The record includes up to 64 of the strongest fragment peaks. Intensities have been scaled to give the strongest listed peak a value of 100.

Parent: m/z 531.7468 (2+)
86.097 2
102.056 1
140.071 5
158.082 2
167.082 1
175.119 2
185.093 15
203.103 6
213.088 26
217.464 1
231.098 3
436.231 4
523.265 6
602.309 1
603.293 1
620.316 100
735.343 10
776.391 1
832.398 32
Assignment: ETPDPSGGFR
Match confidence: confident
Modified residues: none; Chemical formula: C45H67N13O17; Precursor mass error: +1.2 ppm; Backbone bonds with an ion: 6 of 9; From protein: Serine/threonine-protein kinase Nek9 (NEK9, Q8TD19); Residues: 770-779; Precursor neutral mass: 1061.479 Da
Interpreted peaks: a1 102.056 | internal PS-H2O 167.082 | y1 175.119 | internal PS 185.093 | a2 203.103 | b2-H2O 213.088 | b2 231.098 | y4 436.231 | y5 523.265 | y6-H2O 602.309 | y6-NH3 603.293 | y6 620.316 | y7 735.343 | y8 832.398

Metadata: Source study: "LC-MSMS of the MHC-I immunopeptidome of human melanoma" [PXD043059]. Taxon: Homo sapiens. The sample: extract: MHC class I immunoprecipitated peptides. The analysis was done without digesting the sample with a protease. Instrument | orbitrap.